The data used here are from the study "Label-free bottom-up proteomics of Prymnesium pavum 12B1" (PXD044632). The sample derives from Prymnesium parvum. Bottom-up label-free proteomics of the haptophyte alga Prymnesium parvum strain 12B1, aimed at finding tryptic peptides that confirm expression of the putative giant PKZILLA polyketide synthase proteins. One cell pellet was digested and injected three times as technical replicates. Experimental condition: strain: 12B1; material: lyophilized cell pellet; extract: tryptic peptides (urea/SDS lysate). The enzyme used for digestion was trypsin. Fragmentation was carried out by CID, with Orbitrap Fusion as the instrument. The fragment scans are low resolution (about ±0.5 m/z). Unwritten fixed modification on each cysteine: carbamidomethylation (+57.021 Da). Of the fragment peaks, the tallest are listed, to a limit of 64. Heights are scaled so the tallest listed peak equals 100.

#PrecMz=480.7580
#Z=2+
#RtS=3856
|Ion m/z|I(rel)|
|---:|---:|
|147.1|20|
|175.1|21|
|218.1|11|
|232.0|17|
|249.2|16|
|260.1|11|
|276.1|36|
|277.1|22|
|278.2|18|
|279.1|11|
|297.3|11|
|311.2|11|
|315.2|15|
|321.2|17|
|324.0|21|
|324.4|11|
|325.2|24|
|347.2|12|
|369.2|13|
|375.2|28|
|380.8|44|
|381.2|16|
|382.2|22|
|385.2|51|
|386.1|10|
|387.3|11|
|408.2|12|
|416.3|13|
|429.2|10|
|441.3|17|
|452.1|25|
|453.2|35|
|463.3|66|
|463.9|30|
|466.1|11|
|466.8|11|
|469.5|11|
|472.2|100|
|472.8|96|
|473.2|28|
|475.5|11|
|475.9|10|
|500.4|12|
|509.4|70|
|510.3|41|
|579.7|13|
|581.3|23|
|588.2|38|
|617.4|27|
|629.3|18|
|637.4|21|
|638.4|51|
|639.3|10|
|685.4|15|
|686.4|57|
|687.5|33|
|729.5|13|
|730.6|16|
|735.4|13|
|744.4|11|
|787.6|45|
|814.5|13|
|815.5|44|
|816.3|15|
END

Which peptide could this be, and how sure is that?
[Gln->pyro-Glu]-QLVQQYAK
Confidence: 0.95
Lower-ranked matches: -

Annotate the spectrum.
509.4 -> y(4); 452.1 -> b(4); 324.0 -> b(3); 637.4 -> y(5); 147.1 -> y(1); 381.2 -> y(3); 814.5 -> b(7); 218.1 -> y(2)